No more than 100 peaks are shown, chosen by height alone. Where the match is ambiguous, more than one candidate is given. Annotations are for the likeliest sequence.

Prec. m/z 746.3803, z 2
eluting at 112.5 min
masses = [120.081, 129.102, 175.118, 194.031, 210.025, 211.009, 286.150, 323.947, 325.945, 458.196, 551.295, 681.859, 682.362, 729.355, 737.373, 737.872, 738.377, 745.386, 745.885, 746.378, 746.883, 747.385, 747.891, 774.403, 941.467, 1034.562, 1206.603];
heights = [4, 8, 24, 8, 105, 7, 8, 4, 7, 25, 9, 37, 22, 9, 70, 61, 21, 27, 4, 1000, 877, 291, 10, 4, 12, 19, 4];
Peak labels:
  175.118 y1
  551.295 y4
  1034.562 y9
  1206.603 y11
  681.859 y12 2+
  286.150 b2
  458.196 b4
  941.467 b9
  737.373 prec-H2O 2+
  746.378 prec 2+
  120.081 imm. F
  682.362 y12 2+ isotope
  737.872 prec-H2O 2+ isotope
  738.377 prec-H2O 2+ 2nd isotope
  746.883 prec 2+ isotope
  747.385 prec 2+ 2nd isotope
  747.891 prec 2+ 3rd isotope
Assignment: ERGDAALVEFTQR
Probability correct: 90%
PTMs: none
Calculated mass: 1490.7478 Da
Explained intensity: 93%
Cleavages seen: 5 of 12
Measured neutral mass: 1490.746 Da

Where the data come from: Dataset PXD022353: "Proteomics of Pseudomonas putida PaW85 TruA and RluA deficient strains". Organism: Pseudomonas putida KT2440. enzyme=trypsin. The mass spectrometer was LTQ Orbitrap XL.